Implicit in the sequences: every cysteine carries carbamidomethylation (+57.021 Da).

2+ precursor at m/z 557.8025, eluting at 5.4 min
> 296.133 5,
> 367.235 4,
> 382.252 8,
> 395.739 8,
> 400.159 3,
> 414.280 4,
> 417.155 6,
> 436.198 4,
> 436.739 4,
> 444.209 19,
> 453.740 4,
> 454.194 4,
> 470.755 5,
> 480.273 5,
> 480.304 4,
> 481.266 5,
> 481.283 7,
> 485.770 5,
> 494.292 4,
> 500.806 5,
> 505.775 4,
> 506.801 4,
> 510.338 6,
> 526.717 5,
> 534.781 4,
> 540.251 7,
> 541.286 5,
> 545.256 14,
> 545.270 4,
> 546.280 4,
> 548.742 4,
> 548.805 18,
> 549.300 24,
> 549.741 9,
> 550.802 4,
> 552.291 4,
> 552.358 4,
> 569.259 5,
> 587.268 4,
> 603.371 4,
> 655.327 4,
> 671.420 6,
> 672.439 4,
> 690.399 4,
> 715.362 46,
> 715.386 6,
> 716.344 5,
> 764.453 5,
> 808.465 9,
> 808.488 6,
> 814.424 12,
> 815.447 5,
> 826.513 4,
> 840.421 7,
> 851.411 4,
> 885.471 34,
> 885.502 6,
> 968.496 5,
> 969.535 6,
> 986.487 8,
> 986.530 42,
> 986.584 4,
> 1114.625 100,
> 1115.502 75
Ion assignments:
  444.209 y3 +HCK
  545.256 y4 +T
  715.362 y6 +AV
  814.424 y7 +V
  885.471 y8 +A
  986.530 y9 +T
  671.420 b7
  808.465 b8 +H
  968.496 b9 +C
  382.252 b4-H2O
  552.358 b6-H2O
  395.739 b8-H2O 2+
  548.805 prec-H2O 2+
  549.300 prec-NH3 2+
First choice: KTAVAVTHCK
Match probability: 0.99
Runners-up: n/a
Modified residues: only the fixed ones
Calculated monoisotopic mass: 1113.5965 Da
Error: -5.4 ppm
Matched intensity: 38%
Backbone bonds with an ion: 8 of 9
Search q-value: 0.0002
Observed mass: 1113.590 Da
Residues the ladder does not order: A5-V6

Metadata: Biological source: Arabidopsis thaliana. Sample details: material: seedlings; time: 10 days; extract: anti-GFP immunoprecipitation. The protease used was trypsin. MS2 spectra: CID, acquired on timsTOF Pro.